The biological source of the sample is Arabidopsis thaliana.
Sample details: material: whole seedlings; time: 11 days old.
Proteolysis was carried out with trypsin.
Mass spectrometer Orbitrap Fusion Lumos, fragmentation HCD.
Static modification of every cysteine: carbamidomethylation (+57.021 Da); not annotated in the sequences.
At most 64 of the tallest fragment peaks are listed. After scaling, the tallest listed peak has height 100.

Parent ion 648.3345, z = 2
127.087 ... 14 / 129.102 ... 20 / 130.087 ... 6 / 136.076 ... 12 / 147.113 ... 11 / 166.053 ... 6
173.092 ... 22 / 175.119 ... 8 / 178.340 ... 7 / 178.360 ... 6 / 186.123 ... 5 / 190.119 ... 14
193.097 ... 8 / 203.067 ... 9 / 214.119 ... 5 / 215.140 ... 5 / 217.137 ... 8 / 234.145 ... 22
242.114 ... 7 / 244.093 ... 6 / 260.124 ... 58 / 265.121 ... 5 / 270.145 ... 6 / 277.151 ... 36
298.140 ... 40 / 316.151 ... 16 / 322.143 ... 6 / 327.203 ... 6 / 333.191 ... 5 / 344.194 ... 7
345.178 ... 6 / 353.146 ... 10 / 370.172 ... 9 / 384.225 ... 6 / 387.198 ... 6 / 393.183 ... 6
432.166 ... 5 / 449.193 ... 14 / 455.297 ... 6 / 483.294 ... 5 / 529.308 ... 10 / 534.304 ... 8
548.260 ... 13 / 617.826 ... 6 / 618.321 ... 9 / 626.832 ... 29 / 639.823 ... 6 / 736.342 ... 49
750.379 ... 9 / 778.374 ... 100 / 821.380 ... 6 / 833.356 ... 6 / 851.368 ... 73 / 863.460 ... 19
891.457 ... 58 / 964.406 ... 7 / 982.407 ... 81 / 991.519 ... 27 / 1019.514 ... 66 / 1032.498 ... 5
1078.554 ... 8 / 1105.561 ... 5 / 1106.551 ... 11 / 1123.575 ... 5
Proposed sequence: unassigned
Measured neutral mass: 1294.654 Da